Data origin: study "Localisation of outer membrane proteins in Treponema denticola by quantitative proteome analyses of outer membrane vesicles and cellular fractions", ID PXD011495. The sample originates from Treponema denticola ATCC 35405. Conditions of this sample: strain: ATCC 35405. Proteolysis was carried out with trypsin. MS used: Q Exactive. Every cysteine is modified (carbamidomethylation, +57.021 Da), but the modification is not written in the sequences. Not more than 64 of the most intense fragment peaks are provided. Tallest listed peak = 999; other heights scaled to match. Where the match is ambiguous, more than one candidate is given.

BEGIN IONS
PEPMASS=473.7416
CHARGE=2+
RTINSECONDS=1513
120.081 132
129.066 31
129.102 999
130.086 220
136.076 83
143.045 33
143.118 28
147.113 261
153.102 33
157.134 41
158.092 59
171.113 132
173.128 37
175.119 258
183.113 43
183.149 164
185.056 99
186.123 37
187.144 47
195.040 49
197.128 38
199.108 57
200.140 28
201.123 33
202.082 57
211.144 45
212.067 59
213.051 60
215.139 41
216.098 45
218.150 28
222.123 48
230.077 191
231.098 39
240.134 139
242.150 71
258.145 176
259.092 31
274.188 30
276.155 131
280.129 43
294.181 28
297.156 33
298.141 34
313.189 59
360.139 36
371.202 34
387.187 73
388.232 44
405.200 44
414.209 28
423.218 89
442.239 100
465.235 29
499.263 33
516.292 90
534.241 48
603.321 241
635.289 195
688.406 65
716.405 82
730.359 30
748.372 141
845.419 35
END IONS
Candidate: TPLTEEEK
ID confidence: very high, 99%
Chemical formula: C40H67N9O17; Calculated mass: 945.4655 Da; Mass error: +3.3 ppm; Share of listed intensity explained: 47%; Bonds covered: 7 of 7
Assignments:
129.10  y1-H2O
130.09  y1-NH3
147.11  y1
171.11  a2
199.11  b2
258.15  y2-H2O
276.16  y2
294.18  b3-H2O
360.14  TEE internal
387.19  y3-H2O
405.20  y3
414.21  y7-H2O²⁺
423.22  y7²⁺
534.24  y4
635.29  y5
730.36  y6-H2O
748.37  y6
845.42  y7